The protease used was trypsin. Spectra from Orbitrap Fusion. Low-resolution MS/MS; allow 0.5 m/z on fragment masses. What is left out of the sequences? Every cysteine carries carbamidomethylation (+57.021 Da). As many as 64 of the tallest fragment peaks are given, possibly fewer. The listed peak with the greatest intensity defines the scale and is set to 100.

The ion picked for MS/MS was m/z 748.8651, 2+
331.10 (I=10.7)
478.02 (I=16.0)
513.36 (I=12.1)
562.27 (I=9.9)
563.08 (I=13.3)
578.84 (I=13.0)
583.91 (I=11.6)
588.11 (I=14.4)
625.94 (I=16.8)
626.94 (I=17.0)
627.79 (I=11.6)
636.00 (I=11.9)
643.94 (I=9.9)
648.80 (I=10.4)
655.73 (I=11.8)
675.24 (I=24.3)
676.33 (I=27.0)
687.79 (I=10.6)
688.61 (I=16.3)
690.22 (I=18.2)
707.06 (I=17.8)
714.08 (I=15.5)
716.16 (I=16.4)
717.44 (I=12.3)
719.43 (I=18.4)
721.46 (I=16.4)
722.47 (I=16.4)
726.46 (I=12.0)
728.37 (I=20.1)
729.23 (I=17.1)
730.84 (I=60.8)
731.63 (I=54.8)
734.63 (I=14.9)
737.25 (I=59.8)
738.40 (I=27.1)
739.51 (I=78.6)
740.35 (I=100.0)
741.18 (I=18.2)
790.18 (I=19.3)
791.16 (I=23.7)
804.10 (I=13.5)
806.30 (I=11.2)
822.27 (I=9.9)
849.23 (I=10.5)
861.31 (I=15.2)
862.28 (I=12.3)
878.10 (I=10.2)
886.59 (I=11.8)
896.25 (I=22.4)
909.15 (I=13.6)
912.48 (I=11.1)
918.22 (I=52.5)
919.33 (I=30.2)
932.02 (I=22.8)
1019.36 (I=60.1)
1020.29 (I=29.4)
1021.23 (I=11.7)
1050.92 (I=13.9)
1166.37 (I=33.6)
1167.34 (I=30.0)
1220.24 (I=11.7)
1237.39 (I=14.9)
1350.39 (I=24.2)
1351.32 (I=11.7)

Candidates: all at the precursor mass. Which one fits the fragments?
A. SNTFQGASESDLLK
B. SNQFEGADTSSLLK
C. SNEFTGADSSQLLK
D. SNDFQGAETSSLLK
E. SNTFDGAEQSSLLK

(C)
Matched b and y ions by option: 6 for A, 8 for B, 18 for C, 4 for D and 7 for E.

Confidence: 99%
Ion assignments: 588.11 y5, 675.24 y6, 790.18 y7, 861.31 y8, 918.22 y9, 1019.36 y10, 1166.37 y11, 478.02 b4, 636.00 b6, 707.06 b7, 909.15 b9, 1237.39 b12, 1350.39 b13, 804.10 b8-H2O, 1220.24 b12-NH3, 739.51 precursor-H2O++, 919.33 y9 isotope, 1020.29 y10 isotope, 1167.34 y11 isotope, 1351.32 b13 isotope